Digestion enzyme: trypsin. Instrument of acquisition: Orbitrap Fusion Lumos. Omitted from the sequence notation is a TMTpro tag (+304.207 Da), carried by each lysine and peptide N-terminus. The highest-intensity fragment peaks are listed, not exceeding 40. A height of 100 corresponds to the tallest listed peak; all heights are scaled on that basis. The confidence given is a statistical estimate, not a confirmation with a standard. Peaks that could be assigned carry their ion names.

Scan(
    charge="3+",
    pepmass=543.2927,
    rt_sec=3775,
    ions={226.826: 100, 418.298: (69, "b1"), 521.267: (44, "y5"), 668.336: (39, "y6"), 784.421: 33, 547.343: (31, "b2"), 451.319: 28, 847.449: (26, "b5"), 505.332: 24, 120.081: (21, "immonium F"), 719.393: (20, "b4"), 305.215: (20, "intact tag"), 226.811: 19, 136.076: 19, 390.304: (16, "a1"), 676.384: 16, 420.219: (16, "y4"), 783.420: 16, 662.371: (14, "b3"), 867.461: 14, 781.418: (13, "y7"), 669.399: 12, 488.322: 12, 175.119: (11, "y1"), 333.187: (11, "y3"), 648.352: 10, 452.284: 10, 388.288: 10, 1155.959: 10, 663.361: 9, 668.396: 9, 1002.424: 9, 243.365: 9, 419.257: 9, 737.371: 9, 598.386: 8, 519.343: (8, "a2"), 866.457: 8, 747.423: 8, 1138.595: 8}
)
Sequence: IEN[Deamidated]GQLFTSGTR
Confidence: almost certain, 99%
Mods: deamidation on N3 | Theoretical neutral mass: 1626.8538 Da | Error: +1.5 ppm | Explained intensity: 46% | Observed mass: 1626.856 Da